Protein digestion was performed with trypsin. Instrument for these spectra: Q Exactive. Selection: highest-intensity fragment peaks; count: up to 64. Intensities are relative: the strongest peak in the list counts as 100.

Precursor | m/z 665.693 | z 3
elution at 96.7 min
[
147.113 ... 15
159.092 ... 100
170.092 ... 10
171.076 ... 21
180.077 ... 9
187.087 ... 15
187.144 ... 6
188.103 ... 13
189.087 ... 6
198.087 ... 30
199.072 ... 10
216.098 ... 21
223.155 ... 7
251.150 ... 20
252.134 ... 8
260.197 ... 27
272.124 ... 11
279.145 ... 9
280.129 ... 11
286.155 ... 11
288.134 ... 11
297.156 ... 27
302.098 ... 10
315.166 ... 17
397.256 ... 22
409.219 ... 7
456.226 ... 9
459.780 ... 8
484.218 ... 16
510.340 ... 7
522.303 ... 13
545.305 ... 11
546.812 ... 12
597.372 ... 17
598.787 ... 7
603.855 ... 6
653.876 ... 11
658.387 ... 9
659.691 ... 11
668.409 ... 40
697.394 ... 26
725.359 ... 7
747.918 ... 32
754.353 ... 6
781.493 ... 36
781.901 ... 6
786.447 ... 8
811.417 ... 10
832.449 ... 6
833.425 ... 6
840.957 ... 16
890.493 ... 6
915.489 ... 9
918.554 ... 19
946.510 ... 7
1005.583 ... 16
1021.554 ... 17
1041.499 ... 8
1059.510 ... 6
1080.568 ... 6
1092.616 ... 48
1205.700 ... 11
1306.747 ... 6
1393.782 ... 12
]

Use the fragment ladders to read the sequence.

Precursor neutral mass is 1994.057 Da (m/z 665.693, charge state 3+).

y series, C-terminal residue first, counted from water plus a proton (19.018):
y1 147.113: +128.095 = K
y2 260.197: +113.084 = L/I
y3 397.256: +137.059 = H
y4 510.340: +113.084 = L/I
y5 597.372: +87.032 = S
y6 668.409: +71.037 = A
y7 781.493: +113.084 = L/I
y8 918.554: +137.061 = H
y9 1005.583: +87.029 = S
y10 1092.616: +87.033 = S
y11 1205.700: +113.084 = L/I
y12 1306.747: +101.047 = T
y13 1393.782: +87.035 = S
Whole peptide (MH+) minus the last y ion: 601.28 = a stretch of undetermined residues

The b series goes from the N-terminus, and its starting value is a proton (1.007):
b2 216.098: +215.091 = a gap, perhaps N + T, or Q + S
b3 315.166: +99.068 = V

Between the cleavages of b 315.166 and y 1393.782, by the precursor mass: 287.12 = a gap, perhaps M + R, or T + W

That gives [215.091]V[287.12]STLSSHLASLHLK; these steps do not settle the rest. Any L could be I.

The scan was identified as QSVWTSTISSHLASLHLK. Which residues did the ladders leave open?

- QS: calculated 215.091, observed 215.091
- WT: calculated 287.127, observed 287.12
Peptide mass: 1994.059 Da (calculated).

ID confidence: 99%
Peak assignments: 147.113 (y1+), 159.092 (W immonium), 171.076 (int(TS-H2O)), 188.103 (a2+), 189.087 (int(TS)), 198.087 (b2-H2O+), 199.072 (b2-NH3+), 216.098 (b2+), 223.155 (int(HL-CO)), 251.150 (int(HL)), 260.197 (y2+), 286.155 (int(VW)), 288.134 (int(WT)), 297.156 (b3-H2O+), 315.166 (b3+), 397.256 (y3+), 409.219 (int(SHLA)), 459.780 (y8++), 484.218 (b4-NH3+), 510.340 (y4+), 546.812 (y10++), 597.372 (y5+), 598.787 (b11-H2O++), 653.876 (y12++), 659.691 (parent-H2O+++), 668.409 (y6+), 697.394 (y13++), 747.918 (y14++), 781.493 (y7+), 832.449 (y15-NH3++), 840.957 (y15++), 890.493 (y16++), 918.554 (y8+), 1005.583 (y9+), 1059.510 (b10-H2O+), 1092.616 (y10+), 1205.700 (y11+), 1306.747 (y12+), 1393.782 (y13+)